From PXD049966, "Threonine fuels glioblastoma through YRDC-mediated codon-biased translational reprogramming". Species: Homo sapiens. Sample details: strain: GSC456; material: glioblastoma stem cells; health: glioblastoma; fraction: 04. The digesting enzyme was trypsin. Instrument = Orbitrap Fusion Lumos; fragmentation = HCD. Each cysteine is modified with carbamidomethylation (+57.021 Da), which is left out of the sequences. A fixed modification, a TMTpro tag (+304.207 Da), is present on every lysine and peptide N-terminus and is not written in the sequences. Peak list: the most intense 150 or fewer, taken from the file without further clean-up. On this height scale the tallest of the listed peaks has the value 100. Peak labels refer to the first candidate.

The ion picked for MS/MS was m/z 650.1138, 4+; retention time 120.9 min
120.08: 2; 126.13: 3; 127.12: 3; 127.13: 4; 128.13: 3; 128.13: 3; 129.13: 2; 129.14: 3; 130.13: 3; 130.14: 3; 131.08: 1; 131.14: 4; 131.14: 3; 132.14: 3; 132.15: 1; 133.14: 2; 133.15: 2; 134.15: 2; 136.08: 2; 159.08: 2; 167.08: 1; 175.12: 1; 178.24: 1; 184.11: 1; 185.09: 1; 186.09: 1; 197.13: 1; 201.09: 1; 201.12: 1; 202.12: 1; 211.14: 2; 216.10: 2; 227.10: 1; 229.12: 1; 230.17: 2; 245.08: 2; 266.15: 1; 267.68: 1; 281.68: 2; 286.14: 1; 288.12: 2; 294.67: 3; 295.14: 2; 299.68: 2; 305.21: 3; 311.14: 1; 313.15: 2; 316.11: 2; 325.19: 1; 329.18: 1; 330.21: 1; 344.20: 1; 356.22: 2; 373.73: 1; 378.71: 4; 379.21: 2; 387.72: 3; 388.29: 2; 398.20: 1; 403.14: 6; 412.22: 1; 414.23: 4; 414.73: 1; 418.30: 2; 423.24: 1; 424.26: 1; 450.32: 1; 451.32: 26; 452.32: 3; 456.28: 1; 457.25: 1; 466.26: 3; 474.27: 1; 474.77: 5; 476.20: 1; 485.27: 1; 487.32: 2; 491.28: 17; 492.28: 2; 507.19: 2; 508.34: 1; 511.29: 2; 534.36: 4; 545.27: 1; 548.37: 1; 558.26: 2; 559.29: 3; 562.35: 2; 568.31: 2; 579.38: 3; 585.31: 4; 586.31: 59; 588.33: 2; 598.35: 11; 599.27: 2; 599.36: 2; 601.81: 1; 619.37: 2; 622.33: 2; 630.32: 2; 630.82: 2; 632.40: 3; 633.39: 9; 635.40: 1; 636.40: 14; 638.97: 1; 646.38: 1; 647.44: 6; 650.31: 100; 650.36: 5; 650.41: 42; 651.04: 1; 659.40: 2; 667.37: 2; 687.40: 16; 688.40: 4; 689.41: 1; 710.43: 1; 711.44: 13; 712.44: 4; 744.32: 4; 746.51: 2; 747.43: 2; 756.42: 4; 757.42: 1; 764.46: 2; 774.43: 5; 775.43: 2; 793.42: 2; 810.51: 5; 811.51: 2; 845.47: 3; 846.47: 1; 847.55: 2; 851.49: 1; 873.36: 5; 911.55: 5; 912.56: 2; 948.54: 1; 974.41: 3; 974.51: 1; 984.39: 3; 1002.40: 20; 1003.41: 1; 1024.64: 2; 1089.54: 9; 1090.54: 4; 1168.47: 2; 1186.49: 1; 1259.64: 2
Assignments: {"126.13": "tag reporter", "127.12": "tag reporter", "127.13": "tag reporter", "128.13": "tag reporter", "128.13": "tag reporter", "129.13": "tag reporter", "129.14": "tag reporter", "130.13": "tag reporter", "130.14": "tag reporter", "131.14": "tag reporter", "131.14": "tag reporter", "132.14": "tag reporter", "132.15": "tag reporter", "133.14": "tag reporter", "133.15": "tag reporter", "134.15": "tag reporter", "216.10": "SGA internal", "267.68": "y2-64^2+", "286.14": "DLG internal", "288.12": "SAE internal", "299.68": "y2^2+", "305.21": "tag ion", "316.11": "AED internal", "329.18": "SGAL internal", "356.22": "y3^2+", "403.14": "SAED internal", "451.32": "y1", "452.32": "y1 13C", "456.28": "y5^2+", "491.28": "b2", "492.28": "b2 13C", "534.36": "y2-64", "588.33": "b3", "598.35": "y2", "599.27": "PVSAED internal", "599.36": "y2 13C", "647.44": "y3-64", "659.40": "a4", "687.40": "b4", "688.40": "b4 13C", "689.41": "b4 13C2", "711.44": "y3", "712.44": "y3 13C", "746.51": "y4-64", "756.42": "b5-18", "757.42": "b5-18 13C", "774.43": "b5", "775.43": "b5 13C", "810.51": "y4", "811.51": "y4 13C", "845.47": "b6", "846.47": "b6 13C", "847.55": "y5-64", "911.55": "y5", "912.56": "y5 13C", "974.51": "b7", "1024.64": "y6", "1089.54": "b8", "1090.54": "b8 13C", "1259.64": "b10"}
Putative peptide: GEPVSAEDLGVSGALTVLM(ox)K (confidence 99%)
Modified residues: oxidation on M19
Theoretical neutral mass: 2596.4279 Da
Matched intensity: 37%
Bond coverage: 14 of 19
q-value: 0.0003
Source protein: C-1-tetrahydrofolate synthase, cytoplasmic (MTHFD1, P11586)
Protein's organism: Homo sapiens
Order taken from the database: G1-E2, L9-G10, V11-A14